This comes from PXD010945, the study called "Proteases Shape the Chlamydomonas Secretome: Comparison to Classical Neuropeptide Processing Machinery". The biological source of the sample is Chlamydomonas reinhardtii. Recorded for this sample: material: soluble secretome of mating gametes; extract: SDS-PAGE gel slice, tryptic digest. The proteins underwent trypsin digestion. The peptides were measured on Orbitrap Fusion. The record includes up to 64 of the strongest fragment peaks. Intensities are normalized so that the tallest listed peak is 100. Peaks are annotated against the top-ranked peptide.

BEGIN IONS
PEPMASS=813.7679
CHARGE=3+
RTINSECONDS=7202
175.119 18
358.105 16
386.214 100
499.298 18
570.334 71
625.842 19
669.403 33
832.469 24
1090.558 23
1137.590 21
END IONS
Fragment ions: 386.214 = y4; 570.334 = y6; 669.403 = y7; 832.469 = y8; 1090.558 = y10; 1137.590 = b12; 625.842 = b13++; 175.119 = y1; 499.298 = y5
Peptide candidates:
* LLLHAGTGSSAELVEEYVALPGGR | 90%
Elemental formula: C108H175N29O35; Intensity explained: 95%; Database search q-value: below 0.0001; Species: Chlamydomonas reinhardtii; Observed mass: 2438.282 Da